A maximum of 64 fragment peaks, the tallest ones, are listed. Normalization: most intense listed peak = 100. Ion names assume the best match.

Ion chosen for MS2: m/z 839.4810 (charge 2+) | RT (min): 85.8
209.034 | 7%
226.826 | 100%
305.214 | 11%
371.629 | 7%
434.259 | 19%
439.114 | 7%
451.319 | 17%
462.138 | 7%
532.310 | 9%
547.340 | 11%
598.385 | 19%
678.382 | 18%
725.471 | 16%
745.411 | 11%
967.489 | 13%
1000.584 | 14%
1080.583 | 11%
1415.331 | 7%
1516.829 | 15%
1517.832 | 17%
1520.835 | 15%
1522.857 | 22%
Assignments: 305.21 whole tag, 434.26 b1, 451.32 y1, 547.34 b2, 598.39 y2, 678.38 b3, 967.49 b6, 1000.58 y6, 1080.58 b7
Match: (+304.21)-ELMMGTIFK(+304.21)
ID confidence: 60%
Next best: (+304.21)-ELMMGTLFK(+304.21) [35%]
Precursor neutral mass: 1676.947 Da

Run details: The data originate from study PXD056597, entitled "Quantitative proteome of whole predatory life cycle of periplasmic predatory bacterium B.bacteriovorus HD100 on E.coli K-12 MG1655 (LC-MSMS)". Derived from Bdellovibrio bacteriovorus HD100. Conditions of this sample: strain: HD100 and K-12 MG1655; material: cell pellet; genotype: wild type; medium: Ca/HEPES buffer. The peptides result from digestion with trypsin. Tandem mass spectra were obtained on Orbitrap Fusion Lumos.